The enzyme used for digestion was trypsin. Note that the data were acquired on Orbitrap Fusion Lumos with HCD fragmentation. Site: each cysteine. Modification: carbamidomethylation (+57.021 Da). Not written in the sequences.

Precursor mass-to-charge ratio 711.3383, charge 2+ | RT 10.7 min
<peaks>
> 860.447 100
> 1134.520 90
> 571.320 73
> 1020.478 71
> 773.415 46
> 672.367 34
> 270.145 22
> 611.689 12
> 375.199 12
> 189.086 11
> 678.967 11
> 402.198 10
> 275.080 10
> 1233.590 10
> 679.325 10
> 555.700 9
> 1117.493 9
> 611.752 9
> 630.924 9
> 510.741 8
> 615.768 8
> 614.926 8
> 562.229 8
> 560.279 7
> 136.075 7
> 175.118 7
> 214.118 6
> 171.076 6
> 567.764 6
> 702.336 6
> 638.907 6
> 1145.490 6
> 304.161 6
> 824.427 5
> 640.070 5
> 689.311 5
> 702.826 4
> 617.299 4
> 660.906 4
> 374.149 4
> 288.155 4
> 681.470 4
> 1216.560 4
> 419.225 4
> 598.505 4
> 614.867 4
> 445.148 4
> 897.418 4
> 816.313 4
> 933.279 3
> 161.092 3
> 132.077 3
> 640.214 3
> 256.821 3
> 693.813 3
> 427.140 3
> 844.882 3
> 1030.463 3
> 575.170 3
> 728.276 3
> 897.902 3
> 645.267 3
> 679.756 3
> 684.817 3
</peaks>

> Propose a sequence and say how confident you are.
#1 STVNCSTTPVAER	99%

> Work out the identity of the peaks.
a_2+	161.09
b_2-H2O+	171.08
y_1+	175.12
b_2+	189.09
VN internal	214.12
b_3-H2O+	270.15
NC internal	275.08
b_3+	288.16
y_2+	304.16
VNC internal	374.15
y_3+	375.20
b_4+	402.20
y_9++	510.74
b_5+	562.23
y_10++	567.76
y_5+	571.32
y_11++	617.30
y_6+	672.37
precursor-H2O++	702.34
precursor-NH3++	702.83
y_7+	773.42
y_8+	860.45
y_9+	1020.48
y_10-NH3+	1117.49
y_10+	1134.52
y_11-NH3+	1216.56
y_11+	1233.59

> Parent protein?
Nuclear pore complex protein Nup88 (NUP88, Q99567), residues 151 to 163.